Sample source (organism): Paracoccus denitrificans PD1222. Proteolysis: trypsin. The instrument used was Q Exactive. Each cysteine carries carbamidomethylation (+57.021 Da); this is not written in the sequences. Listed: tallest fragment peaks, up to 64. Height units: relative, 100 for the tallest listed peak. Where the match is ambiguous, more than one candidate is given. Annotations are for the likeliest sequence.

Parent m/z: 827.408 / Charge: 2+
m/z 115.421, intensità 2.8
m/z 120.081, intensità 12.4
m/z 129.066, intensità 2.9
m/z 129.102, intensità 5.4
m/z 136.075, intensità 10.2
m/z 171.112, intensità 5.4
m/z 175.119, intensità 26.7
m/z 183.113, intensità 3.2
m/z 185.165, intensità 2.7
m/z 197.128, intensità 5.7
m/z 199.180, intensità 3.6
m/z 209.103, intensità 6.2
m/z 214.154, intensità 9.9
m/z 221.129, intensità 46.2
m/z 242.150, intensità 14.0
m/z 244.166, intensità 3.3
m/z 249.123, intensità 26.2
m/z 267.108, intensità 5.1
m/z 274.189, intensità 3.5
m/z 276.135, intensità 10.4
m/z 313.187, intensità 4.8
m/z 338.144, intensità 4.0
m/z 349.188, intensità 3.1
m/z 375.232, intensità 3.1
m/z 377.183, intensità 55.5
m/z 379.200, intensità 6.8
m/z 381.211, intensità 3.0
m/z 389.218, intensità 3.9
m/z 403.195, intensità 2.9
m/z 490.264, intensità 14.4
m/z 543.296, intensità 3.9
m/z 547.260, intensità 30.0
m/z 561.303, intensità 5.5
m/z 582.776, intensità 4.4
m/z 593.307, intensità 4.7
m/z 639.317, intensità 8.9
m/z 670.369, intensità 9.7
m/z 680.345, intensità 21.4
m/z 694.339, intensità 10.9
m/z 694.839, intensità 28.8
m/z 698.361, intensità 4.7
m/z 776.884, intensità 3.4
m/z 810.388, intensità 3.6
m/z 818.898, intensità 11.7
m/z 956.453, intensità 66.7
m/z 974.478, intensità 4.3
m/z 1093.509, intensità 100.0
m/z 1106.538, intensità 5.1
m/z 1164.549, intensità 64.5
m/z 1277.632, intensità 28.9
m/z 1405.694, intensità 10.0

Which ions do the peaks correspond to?
m/z 175.12: y1
m/z 274.19: y2
m/z 375.23: y3
m/z 593.31: y5
m/z 680.35: y6
m/z 956.45: y8
m/z 1093.51: y9
m/z 547.26: y9^2
m/z 1164.55: y10
m/z 582.78: y10^2
m/z 1277.63: y11
m/z 639.32: y11^2
m/z 1405.69: y12
m/z 776.88: y13^2
m/z 249.12: b2
m/z 377.18: b3
m/z 490.26: b4
m/z 561.30: b5
m/z 698.36: b6
m/z 974.48: b8
m/z 694.34: y12-H2O^2
m/z 694.84: y12-NH3^2
m/z 543.30: b5-H2O
m/z 810.39: b7-NH3
m/z 221.13: a2
m/z 349.19: a3
m/z 670.37: a6
m/z 818.90: p-NH3^2
m/z 209.10: int(AH)
m/z 214.15: int(QL-CO)
m/z 242.15: int(QL)
m/z 267.11: int(HE)
m/z 276.14: int(FQ)
m/z 313.19: int(QLA)
m/z 338.14: int(AHE)
m/z 389.22: int(FQL)
m/z 120.08: immonium F

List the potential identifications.
TFQLAHEFSSMTVR
Conf.: 99%

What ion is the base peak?
m/z: 1093.509 | Ion: y9 | Description: the last 9 residues (HEFSSMTVR), charge 1+

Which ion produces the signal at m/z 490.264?
m/z 490.264, ion b4, the first 4 residues (TFQL), charge 1+.